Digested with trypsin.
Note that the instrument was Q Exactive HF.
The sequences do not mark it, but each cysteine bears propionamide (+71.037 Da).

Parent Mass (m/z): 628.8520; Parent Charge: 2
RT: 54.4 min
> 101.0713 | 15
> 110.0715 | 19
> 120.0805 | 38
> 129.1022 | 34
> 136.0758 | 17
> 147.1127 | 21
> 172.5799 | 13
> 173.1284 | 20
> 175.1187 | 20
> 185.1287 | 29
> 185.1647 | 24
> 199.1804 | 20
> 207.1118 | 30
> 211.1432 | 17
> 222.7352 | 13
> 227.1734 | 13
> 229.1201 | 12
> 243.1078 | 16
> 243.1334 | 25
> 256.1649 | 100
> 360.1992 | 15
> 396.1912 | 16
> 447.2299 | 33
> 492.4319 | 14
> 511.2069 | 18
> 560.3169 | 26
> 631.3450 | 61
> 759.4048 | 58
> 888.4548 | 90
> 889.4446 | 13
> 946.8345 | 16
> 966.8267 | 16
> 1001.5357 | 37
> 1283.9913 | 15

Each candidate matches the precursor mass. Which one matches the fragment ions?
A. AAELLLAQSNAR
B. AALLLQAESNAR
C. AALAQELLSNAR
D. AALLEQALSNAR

D, peptide AALLEQALSNAR.

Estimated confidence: very high
Fragment ions:
m/z 101.0713: imm Q
m/z 175.1187: y1
m/z 185.1287: int. AL
m/z 199.1804: int. LL-CO
m/z 227.1734: int. LL
m/z 243.1334: int. LE
m/z 256.1649: b3
m/z 360.1992: y3
m/z 447.2299: y4
m/z 560.3169: y5
m/z 631.3450: y6
m/z 759.4048: y7
m/z 888.4548: y8
m/z 1001.5357: y9